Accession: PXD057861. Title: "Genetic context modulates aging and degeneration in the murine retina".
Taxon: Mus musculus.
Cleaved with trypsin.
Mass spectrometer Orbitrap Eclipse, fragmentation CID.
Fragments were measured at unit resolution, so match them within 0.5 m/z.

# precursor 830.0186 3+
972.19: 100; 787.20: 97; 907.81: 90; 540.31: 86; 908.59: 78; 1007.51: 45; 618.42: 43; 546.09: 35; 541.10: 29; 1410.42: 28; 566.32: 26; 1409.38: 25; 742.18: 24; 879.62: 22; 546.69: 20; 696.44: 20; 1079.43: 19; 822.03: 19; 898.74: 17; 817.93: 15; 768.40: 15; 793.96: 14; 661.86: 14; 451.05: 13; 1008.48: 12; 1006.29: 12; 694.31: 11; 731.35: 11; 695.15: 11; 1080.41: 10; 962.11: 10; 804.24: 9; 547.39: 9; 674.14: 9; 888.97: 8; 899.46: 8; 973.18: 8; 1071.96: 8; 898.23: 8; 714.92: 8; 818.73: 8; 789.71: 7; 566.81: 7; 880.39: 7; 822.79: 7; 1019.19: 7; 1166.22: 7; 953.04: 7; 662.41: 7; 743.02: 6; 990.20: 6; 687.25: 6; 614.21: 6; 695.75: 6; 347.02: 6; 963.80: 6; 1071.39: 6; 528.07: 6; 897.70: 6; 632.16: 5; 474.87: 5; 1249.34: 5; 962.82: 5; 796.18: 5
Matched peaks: 451.05 y1 +K(tmtpro), 566.32 y2 +D, 694.31 y3 +Q, 1079.43 y7, 540.31 y7^2, 661.86 y9^2 +SR, 742.18 y10^2 +C(cam), 822.03 y11^2 +C(cam), 879.62 y12^2 +D, 907.81 y13^2 +G, 972.19 y14^2 +Q, 1007.51 y15^2 +A, 1071.39 y16^2 +Q, 787.20 y18^3 +GC(cam), 347.02 b3 +(ac)-SGC(cam), 474.87 b4 +Q, 546.09 b5 +A, 674.14 b6 +Q, 731.35 b7 +G, 1006.29 b9 +DC(cam), 1166.22 b10 +C(cam), 1409.38 b12 +SR, 897.70 b16^2, 962.11 b17^2 +Q, 1019.19 b18^2 +D, 804.24 y5-H2O, 898.74 y13-H2O^2, 962.82 y14-H2O^2, 528.07 b5-H2O, 696.44 b12-H2O^2, 888.97 b16-H2O^2, 618.42 y8^2 or b11-H2O^2, 1080.41 y7 13C
Match: (ac)-SGC(cam)QAQGDC(cam)C(cam)SRPC(cam)GAQDK(tmtpro)
Certainty: 99%
Could also be: none in contention
Mods: acetylation on the N-terminus, carbamidomethylation on C3, carbamidomethylation on C9, carbamidomethylation on C10, carbamidomethylation on C14 and a TMTpro tag on K19
Formula: C88[13C]7H155N31[15N]2O37S4
Explained intensity: 69%
Cleavages seen: 13 of 18
Neutral mass: 2487.034 Da
Order taken from the database: G2-C3, S11-R12, P13-A16